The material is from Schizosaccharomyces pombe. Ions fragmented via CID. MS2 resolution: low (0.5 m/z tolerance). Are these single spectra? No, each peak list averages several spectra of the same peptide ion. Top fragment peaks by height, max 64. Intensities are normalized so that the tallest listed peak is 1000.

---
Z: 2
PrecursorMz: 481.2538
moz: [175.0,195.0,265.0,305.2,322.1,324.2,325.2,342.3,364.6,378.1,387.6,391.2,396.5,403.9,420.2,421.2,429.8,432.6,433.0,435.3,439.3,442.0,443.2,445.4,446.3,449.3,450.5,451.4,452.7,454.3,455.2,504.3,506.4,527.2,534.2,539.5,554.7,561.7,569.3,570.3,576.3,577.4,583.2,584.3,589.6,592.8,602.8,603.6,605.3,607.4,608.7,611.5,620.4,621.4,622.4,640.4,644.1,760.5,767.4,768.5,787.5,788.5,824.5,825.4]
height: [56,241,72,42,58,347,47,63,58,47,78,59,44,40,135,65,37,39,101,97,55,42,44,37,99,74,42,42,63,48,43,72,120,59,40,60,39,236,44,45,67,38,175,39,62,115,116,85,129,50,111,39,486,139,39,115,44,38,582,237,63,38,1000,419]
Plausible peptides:
- HGFNAIFR - very high, 99%
Mods: none; Chemical formula: C45H64N14O10; Monoisotopic mass: 960.4930 Da; Bonds covered: 7 of 7; Residues whose order the peaks leave open: none
Explained peaks:
y3	435.3
y4	506.4
y5	620.4
y6	767.4
y7	824.5
b2	195.0
b3	342.3
b5	527.2
b6	640.4
b7	787.5
y2-NH3	305.2
b3-H2O	324.2
b4-NH3	439.3
y5 iso1	621.4
y6 iso1	768.5
b7 iso1	788.5
y7 iso1	825.4